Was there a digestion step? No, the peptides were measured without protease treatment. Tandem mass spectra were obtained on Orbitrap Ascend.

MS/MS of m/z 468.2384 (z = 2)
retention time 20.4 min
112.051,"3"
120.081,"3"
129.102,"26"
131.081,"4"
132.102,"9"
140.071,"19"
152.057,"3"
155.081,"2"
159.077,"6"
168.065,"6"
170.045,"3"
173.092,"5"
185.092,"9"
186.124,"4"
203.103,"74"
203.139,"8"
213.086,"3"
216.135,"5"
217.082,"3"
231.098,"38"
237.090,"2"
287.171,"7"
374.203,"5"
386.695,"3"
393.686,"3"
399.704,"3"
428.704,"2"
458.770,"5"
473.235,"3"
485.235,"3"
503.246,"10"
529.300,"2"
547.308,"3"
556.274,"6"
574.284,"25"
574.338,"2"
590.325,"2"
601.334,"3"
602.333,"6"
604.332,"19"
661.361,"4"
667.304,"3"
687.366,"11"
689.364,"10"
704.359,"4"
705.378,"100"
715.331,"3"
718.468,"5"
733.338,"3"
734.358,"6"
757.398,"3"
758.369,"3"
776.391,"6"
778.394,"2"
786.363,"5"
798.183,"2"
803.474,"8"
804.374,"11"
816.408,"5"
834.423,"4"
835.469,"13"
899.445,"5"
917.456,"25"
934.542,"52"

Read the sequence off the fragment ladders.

The precursor is at m/z 468.2384, its charge is 2+, and its neutral mass is 934.462 Da.

y series, read from the C-terminus, beginning at water plus a proton (19.018):
y1 132.102: +113.084 = L/I
y2 203.139: +71.037 = A
y? 547.308: +344.169 = residues not identified by this step
y? 604.332: +57.024 = G
y? 705.378: +101.046 = T
y? 834.423: +129.045 = E
From: last y ion; to: whole peptide (MH+); difference: 101.05 = T

Beginning at a proton (1.007), read the b ions from the N-terminus:
b2 231.098: +230.091 = possibly E + T, or M + V (order not shown)
b? 733.338: +502.240 = residues not identified by this step
b? 804.374: +71.036 = A
From the final b ion to the full peptide (MH+, water subtracted): 113.08 = L/I

So far the sequence reads TETG(344.169 Da)AL, with masses in place of the unread parts. Each L may be isoleucine.

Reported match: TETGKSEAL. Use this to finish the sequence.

KSE weighs 344.170, for the gap of 344.169.
Its calculated mass is 934.461 Da, and the precursor gives 934.462.

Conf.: 99%
Peak assignments:
| m/z | ion |
|---|---|
| 705.378 | y7 |
| 203.103 | a2 |
| 231.098 | b2 |
| 604.332 | y6 |
| 804.374 | b8 |
| 687.366 | y7-H2O |
| 132.102 | y1 |
| 203.139 | y2 |
| 287.171 | internal TGK |
| 159.077 | internal TG |
| 374.203 | internal TGKS |
| 216.135 | internal KS |
| 786.363 | b8-H2O |
| 816.408 | y8-H2O |
| 834.423 | y8 |
| 131.081 | internal TG-CO |
| 186.124 | internal GK |
| 733.338 | b7 |
| 213.086 | b2-H2O |
| 547.308 | y5 |
| 393.686 | b8-H2O++ |
| 217.082 | internal SE |
| 715.331 | b7-H2O |
| 529.300 | y5-H2O |